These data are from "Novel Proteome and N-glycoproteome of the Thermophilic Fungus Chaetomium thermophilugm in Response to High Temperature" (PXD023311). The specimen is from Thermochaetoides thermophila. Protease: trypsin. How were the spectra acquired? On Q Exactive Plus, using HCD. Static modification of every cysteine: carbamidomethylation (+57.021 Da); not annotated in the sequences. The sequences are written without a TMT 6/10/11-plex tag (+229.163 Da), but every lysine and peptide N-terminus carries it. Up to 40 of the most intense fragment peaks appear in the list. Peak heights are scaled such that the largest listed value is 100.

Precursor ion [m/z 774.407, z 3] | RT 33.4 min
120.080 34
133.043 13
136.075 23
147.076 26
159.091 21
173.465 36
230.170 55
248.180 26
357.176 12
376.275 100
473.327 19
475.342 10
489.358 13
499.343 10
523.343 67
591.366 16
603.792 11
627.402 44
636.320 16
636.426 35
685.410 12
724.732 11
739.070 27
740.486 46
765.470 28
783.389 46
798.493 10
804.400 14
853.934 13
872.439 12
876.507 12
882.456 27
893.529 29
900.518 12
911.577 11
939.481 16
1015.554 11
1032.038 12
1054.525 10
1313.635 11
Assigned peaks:
y_1 +Q 147.076
b_3 +IGV 499.343
b_5 +AG 627.402
b_6 +I 740.486
b_7 +C 900.518
y_3-NH3 357.176
immonium C(cam) 133.043
cleaved tag 230.170
Top hit: IGVAGICNGGGGASALVIENLQ, carrying a sodium ion in place of a proton (+21.982 Da) at an undetermined site (0.40)